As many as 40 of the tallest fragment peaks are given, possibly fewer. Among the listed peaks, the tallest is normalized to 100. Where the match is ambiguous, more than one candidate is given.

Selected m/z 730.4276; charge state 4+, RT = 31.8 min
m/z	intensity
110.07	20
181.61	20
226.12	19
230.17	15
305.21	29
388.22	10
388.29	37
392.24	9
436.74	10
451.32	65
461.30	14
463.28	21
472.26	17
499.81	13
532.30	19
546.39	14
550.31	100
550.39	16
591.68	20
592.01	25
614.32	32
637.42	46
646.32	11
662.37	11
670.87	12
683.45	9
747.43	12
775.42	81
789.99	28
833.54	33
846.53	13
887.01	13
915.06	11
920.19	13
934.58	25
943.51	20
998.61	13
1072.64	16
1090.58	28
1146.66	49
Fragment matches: 451.32: y(1); 550.39: y(2); 637.42: y(3); 833.54: y(5); 934.58: y(6); 1146.66: y(8); 789.99: y(9)^2+; 846.53: y(10)^2+; 915.06: y(11)^2+; 1072.64: y(14)^2+; 392.24: b(1); 463.28: b(2); 550.31: b(3); 775.42: b(5); 943.51: b(7); 1090.58: b(8); 614.32: b(9)^2+; 670.87: b(10)^2+; 887.01: b(11)^2+; 591.68: b(11)^3+; 662.37: b(13)^3+; 532.30: b(3)-18; 747.43: a(5); 226.12: PQ internal; 546.39: LK[TMTpro] internal; 683.45: HLK[TMTpro] internal; 998.61: PAFHLK[TMTpro] internal; 110.07: Imm-H; 305.21: cleaved tag; 592.01: b(11)^3+ isotope
Hits:
  [TMTpro]-SASPQPAFHLK[TMTpro]PDTPVSVK[TMTpro]: secure, 99%
Modified residues: a TMTpro tag on the N-terminus, a TMTpro tag on K11 and a TMTpro tag on K19
Calculated monoisotopic mass: 2917.6847 Da
Intensity explained: 84%
Bonds covered: 14 of 18
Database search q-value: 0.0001
From protein: Protocadherin-9 (PCDH9, Q9HC56)
Taxon: Homo sapiens
Order not shown by the fragments: P4-Q5, P6-A7, P12-D13, P15-V16

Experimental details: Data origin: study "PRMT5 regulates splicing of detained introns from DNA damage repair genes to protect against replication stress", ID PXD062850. Sample: Homo sapiens. Sample conditions: material: Merkel cell carcinoma cells. Proteolytic enzyme: trypsin. Spectra from Orbitrap Eclipse, fragmentation method HCD.